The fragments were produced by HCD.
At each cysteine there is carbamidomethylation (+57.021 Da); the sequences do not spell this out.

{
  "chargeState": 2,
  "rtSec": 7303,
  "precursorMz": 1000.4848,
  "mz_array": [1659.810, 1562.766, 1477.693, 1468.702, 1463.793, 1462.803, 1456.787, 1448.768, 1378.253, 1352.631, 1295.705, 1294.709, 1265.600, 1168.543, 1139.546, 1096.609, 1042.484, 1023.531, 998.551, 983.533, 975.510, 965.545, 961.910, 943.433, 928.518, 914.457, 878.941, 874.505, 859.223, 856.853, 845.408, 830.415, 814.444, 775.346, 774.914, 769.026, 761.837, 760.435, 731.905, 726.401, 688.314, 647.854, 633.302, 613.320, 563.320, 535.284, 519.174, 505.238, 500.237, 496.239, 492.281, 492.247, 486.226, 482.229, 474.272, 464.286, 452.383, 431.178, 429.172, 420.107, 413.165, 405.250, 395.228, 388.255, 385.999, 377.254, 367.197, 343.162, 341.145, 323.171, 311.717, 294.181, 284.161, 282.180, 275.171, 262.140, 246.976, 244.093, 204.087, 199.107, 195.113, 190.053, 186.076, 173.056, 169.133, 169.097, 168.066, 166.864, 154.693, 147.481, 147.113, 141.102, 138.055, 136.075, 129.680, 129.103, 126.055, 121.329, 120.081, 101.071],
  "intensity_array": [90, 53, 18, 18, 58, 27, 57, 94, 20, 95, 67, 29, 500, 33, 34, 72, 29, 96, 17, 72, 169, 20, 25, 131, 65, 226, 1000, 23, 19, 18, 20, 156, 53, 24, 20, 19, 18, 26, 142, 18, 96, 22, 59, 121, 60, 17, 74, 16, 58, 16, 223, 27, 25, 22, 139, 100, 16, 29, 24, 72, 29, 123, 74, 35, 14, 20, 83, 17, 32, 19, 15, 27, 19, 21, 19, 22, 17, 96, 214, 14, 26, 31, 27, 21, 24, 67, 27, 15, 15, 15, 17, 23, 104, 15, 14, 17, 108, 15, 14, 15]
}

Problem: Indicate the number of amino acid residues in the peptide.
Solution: Peptide length = 19 residues.

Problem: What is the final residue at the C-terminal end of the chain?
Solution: It is lysine (K).

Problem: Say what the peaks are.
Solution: 147.113: y1 +K, 262.140: y2 +D, 688.314: y6, 775.346: y7 +S, 943.433: y9 +PA, 1168.543: y11 +PQ, 1265.600: y12 +P, 633.302: y12 2+, 1352.631: y13 +S, 1562.766: y15 +PL, 1659.810: y16 +P, 830.415: y16 2+, 878.941: y17 2+ +P, 914.457: y18 2+ +A, 173.056: b1 +(+43.01)-E, 244.093: b2 +A, 341.145: b3 +P, 129.103: y1-H2O, 141.102: int(AP-CO), 169.097: int(AP), 195.113: int(PP), 323.171: int(PPQ), 395.228: int(PPLS), 405.250: int(PPPL), 492.281: int(PPPLS), 101.071: imm Q

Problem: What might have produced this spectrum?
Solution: (+43.01)-EAPPPLSPPQPASPAEEDK
Assignment confidence: near certain, 99%

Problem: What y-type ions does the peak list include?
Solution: y1, y2, y6, y7, y9, y11, y12, y13, y15, y16, y17 and y18.